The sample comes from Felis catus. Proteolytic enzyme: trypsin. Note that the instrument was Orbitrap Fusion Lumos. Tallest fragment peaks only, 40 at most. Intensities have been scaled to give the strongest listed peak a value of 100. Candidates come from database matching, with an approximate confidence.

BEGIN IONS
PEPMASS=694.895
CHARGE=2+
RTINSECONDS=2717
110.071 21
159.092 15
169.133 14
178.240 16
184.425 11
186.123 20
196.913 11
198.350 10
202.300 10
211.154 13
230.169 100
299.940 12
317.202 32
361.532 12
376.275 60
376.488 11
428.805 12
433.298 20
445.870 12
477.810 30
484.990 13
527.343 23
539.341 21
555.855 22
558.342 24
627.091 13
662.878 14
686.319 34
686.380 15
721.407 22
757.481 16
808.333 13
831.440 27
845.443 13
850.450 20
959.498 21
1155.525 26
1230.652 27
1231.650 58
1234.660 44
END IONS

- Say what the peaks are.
  y1 376.275, y2 539.341, y4 831.440, y5 959.498, b1 317.202, b3 558.342, b4 721.407, b5 850.450, parent-NH3^2 686.380, cleaved tag 230.169

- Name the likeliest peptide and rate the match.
  [TMT6plex]-SLQYEYK[TMT6plex] - almost certain, 99%